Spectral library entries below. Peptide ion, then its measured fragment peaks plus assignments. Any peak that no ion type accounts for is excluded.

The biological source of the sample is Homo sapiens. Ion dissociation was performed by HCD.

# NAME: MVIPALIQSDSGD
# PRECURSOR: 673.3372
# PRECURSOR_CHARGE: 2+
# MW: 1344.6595
[101.071, 96] = immonium Q
[104.053, 72] = immonium M
[116.034, 39] = y1-H2O
[117.066, 44] = internal SG-CO
[127.050, 29] = internal SG-H2O
[134.045, 421] = y1
[141.102, 89] = internal PA-CO
[145.061, 236] = internal SG
[169.097, 452] = internal PA
[173.056, 59] = y2-H2O
[175.071, 68] = internal SD-CO
[183.149, 52] = internal IP-CO
[185.056, 36] = internal SD-H2O
[188.103, 34] = internal QS-CO
[191.066, 352] = y2
[198.087, 39] = internal QS-H2O
[199.180, 58] = internal LI-CO
[203.066, 153] = internal SD
[203.121, 773] = a2
[211.144, 59] = internal IP
[216.098, 62] = internal QS
[227.176, 40] = internal LI
[231.116, 1000] = b2
[242.150, 165] = internal IQ
[260.088, 100] = y3-H2O
[272.088, 48] = internal SDS-H2O
[278.098, 257] = y3
[282.181, 977] = internal IPA
[290.098, 83] = internal SDS
[313.114, 72] = internal QSD-H2O
[329.182, 29] = internal IQS
[331.124, 109] = internal QSD
[344.200, 147] = b3
[347.120, 38] = internal SDSG
[355.234, 40] = internal LIQ
[375.114, 64] = y4-H2O
[381.249, 30] = internal VIPA
[393.125, 30] = y4
[395.265, 359] = internal IPAL
[418.157, 58] = internal QSDS
[444.208, 32] = internal IQSD
[462.146, 77] = y5-H2O
[480.157, 102] = y5
[484.295, 42] = a5
[512.290, 300] = b5
[523.324, 142] = internal PALIQ
[590.205, 288] = y6-H2O
[597.379, 69] = a6
[608.216, 123] = y6
[625.374, 255] = b6
[721.300, 39] = y7
[1002.472, 61] = y10
$$$$
Probability: 0.99

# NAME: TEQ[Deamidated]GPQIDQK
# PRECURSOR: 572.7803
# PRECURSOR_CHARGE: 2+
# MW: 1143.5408
[84.045, 105] = immonium E-H2O
[84.081, 144] = immonium K-NH3
[86.097, 154] = immonium L/I
[88.040, 21] = immonium D
[101.072, 94] = immonium Q
[102.055, 109] = immonium E
[129.103, 181] = y1-H2O
[130.086, 57] = y1-NH3
[147.113, 228] = y1
[159.077, 27] = internal Q[Deamidated]G-CO
[187.071, 78] = internal Q[Deamidated]G
[201.124, 96] = internal ID-CO
[203.103, 1000] = a2
[213.087, 64] = b2-H2O
[226.119, 82] = internal PQ
[229.120, 23] = internal ID
[231.098, 948] = b2
[241.082, 18] = internal EQ[Deamidated]-H2O
[244.092, 18] = internal DQ
[257.161, 66] = y2-H2O
[258.145, 96] = y2-NH3
[259.093, 23] = internal EQ[Deamidated]
[275.171, 205] = y2
[283.140, 61] = internal GPQ
[332.144, 19] = a3
[339.201, 22] = internal PQI
[342.130, 28] = b3-H2O
[356.189, 18] = y6-NH3(2+)
[360.141, 130] = b3
[364.700, 90] = y6(2+)
[373.173, 20] = y3-NH3
[390.198, 226] = y3
[399.149, 20] = b4-H2O
[417.162, 55] = b4
[454.229, 31] = internal PQID
[457.733, 20] = y8(2+)
[486.262, 28] = y4-NH3
[503.281, 139] = y4
[563.774, 147] = precursor-H2O(2+)
[728.393, 271] = y6
[785.417, 547] = y7
[870.378, 20] = b8
[896.447, 193] = y8-H2O
[897.438, 86] = y8-NH3
[914.460, 786] = y8
[1043.498, 26] = y9
$$$$
Probability: 0.99